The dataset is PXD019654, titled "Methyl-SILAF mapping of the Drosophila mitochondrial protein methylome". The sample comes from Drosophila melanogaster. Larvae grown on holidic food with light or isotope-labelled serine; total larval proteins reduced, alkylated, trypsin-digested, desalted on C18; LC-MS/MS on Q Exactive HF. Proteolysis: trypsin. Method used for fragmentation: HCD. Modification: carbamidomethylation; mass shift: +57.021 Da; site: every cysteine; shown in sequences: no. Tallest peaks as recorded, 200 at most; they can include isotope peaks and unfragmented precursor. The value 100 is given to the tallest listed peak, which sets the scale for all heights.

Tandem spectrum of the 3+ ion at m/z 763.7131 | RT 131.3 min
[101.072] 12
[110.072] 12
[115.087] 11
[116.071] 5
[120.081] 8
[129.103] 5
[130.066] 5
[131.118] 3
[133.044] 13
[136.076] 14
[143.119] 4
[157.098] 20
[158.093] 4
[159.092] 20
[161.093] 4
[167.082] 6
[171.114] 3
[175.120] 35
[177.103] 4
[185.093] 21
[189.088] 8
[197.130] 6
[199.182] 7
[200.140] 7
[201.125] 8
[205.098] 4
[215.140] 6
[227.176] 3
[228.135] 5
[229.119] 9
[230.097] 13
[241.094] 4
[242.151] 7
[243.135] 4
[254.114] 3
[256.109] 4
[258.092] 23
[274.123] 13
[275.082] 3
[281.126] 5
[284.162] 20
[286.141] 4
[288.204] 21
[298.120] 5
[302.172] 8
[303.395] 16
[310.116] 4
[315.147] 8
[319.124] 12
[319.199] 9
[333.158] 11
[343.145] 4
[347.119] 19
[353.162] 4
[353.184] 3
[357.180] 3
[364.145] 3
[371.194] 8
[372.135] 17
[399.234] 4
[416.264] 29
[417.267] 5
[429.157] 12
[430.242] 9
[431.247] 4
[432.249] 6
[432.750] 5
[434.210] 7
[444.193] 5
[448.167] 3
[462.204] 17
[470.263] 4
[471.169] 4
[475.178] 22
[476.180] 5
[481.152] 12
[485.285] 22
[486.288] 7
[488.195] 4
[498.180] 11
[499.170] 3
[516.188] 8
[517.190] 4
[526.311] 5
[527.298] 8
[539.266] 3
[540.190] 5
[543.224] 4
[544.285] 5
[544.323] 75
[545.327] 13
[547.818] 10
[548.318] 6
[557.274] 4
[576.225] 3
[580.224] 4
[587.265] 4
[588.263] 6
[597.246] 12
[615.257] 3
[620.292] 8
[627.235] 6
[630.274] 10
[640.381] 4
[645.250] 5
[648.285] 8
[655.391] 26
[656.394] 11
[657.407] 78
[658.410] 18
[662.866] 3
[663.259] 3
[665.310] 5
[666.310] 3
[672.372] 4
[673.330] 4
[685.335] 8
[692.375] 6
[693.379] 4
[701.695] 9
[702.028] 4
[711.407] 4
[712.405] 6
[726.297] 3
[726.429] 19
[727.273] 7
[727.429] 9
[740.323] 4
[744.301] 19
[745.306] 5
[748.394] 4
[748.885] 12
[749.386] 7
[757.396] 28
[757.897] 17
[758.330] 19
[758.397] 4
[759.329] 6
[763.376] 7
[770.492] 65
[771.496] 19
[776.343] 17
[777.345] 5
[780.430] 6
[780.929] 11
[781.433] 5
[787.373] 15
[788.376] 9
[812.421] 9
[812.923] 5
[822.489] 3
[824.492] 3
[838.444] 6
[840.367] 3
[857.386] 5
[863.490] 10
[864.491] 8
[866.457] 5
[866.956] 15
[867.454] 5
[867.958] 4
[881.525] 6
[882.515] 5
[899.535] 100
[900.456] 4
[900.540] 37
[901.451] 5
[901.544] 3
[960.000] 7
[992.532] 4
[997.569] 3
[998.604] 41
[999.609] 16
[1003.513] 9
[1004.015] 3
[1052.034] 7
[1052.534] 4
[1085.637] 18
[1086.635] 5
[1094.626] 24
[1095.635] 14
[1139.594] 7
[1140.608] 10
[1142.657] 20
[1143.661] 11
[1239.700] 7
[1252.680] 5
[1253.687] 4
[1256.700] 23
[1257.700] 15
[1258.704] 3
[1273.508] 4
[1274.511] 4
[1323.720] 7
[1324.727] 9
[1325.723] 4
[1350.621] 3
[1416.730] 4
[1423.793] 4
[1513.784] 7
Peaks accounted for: 175.120 is y1 +R | 288.204 is y2 +L | 416.264 is y3 +Q | 544.323 is y4 +Q | 657.407 is y5 +L | 770.492 is y6 +L | 899.535 is y7 +E | 998.604 is y8 +V | 1085.637 is y9 +S | 1142.657 is y10 +G | 1256.700 is y11 +N | 1416.730 is y12 +C | 1513.784 is y13 +P | 757.396 is y13++ | 189.088 is b2 +TS | 302.172 is b3 +I | 462.204 is b4 +C | 648.285 is b5 +W | 776.343 is b6 +Q | 158.093 is y1-NH3 | 399.234 is y3-NH3 | 526.311 is y4-H2O | 527.298 is y4-NH3 | 640.381 is y5-NH3 | 881.525 is y7-H2O | 882.515 is y7-NH3 | 748.394 is y13-H2O++ | 748.885 is y13-NH3++ | 812.421 is y14-H2O++ | 284.162 is b3-H2O | 444.193 is b4-H2O | 630.274 is b5-H2O | 758.330 is b6-H2O | 1273.508 is b11-H2O | 161.093 is a2 | 434.210 is a4 | 620.292 is a5 | 199.182 is LL-CO internal | 201.125 is SI internal | 215.140 is EL-CO internal | 227.176 is LL internal | 229.119 is VE internal | 230.097 is PC-CO internal | 242.151 is LQ internal | 243.135 is EL internal | 258.092 is PC internal | 274.123 is IC internal | 275.082 is CN internal | 315.147 is WQ internal | 319.124 is CW-CO internal | 347.119 is CW internal | 372.135 is PCN internal | 429.157 is PCNG internal | 475.178 is CWQ internal | 516.188 is PCNGS internal | 588.263 is ICWQ internal | 615.257 is PCNGSV internal | 101.072 is imm. Q | 133.044 is imm. C(cam) | 159.092 is imm. W | 417.267 is y3 isotope | 476.180 is CWQ internal isotope | 517.190 is PCNGS internal isotope | 545.327 is y4 isotope | 658.410 is y5 isotope | 749.386 is y13-NH3++ isotope | 757.897 is y13++ isotope | 758.397 is y13++ 2nd isotope | 759.329 is b6-H2O isotope | 771.496 is y6 isotope | 777.345 is b6 isotope | 812.923 is y14-H2O++ isotope | 900.540 is y7 isotope | 901.544 is y7 2nd isotope | 999.609 is y8 isotope | 1086.635 is y9 isotope | 1143.661 is y10 isotope | 1257.700 is y11 isotope | 1258.704 is y11 2nd isotope | 1274.511 is b11-H2O isotope
Plausible peptides:
1. TSICWQPCNGSVELLQQLR	0.99
Chemical formula: C97H157N29O31S2
Precursor error: +5.8 ppm
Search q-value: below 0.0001
Measured neutral mass: 2288.117 Da
Order not shown by the fragments: T1-S2
Probably mixed in: VALDAIQILGGNGYINENPTGR, 3+, precursor 762.41. Ions: 171.114 is b2 | 430.242 is y4 | 470.263 is b5 | 544.285 is y5 | 673.330 is y6 | 711.407 is b7 | 787.373 is y7 | 824.492 is b8 | 900.456 is y8